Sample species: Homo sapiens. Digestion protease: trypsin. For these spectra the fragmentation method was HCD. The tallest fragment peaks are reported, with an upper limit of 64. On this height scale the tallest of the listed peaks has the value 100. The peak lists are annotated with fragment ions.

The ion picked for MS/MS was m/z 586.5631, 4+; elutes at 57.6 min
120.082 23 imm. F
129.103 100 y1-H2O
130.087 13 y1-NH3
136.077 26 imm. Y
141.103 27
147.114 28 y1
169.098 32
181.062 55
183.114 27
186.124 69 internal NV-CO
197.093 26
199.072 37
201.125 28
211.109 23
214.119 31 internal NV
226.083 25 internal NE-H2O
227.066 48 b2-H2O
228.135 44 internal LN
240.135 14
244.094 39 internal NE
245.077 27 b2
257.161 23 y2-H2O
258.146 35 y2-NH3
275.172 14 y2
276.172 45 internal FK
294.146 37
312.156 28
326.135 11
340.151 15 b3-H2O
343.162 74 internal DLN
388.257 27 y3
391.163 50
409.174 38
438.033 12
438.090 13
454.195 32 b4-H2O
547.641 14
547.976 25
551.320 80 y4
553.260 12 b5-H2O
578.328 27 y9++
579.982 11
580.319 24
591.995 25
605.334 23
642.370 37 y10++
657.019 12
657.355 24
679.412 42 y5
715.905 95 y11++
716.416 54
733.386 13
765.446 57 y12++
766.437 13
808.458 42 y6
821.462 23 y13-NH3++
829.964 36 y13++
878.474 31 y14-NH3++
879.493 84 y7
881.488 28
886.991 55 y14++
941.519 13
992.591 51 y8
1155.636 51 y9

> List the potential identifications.
EDLNVNEVFKYLAEKYLQK
Confidence in the match: 99%

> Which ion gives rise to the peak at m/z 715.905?
Peak at m/z 715.905, assigned y11++: the last 11 residues (FKYLAEKYLQK), charge 2+.

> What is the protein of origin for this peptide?
Ras-related protein Rab-23 (RAB23, Q9ULC3), residues 154 to 172.

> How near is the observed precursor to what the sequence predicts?
The calculated m/z is 586.5612, so the error is +3.2 ppm.